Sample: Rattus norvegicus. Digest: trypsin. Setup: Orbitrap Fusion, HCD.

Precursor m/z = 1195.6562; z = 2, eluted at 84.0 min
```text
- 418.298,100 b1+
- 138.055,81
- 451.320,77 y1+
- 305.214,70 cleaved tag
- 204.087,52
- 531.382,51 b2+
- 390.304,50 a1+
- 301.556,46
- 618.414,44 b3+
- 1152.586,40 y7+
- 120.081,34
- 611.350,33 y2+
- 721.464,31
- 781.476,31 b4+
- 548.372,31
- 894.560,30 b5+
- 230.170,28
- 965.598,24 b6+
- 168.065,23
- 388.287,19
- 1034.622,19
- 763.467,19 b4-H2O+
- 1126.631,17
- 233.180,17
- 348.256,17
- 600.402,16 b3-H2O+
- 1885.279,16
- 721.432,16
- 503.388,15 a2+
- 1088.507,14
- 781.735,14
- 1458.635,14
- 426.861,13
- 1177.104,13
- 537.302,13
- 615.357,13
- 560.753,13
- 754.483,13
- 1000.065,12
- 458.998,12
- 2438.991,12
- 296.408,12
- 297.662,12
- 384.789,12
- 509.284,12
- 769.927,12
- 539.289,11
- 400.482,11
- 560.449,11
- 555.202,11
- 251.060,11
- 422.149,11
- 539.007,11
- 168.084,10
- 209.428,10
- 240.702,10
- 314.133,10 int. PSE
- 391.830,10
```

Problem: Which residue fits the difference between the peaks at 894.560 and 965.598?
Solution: The observed gap, 71.038, agrees with the residue mass of alanine (A), 71.037.

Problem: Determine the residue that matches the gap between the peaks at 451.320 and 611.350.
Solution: The difference is 160.030, which corresponds to cysteine (C) with carbamidomethylation, residue mass 160.031.

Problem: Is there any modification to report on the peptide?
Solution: Yes, the following: a TMTpro tag on the N-terminus, carbamidomethylation on C7, carbamidomethylation on C14 and a TMTpro tag on K15.

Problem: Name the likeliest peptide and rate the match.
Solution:
  (tmtpro)-LISYLAC(cam)IPSEEVC(cam)K(tmtpro) (confidence 99%)

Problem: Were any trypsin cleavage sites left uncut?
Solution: Count: 0.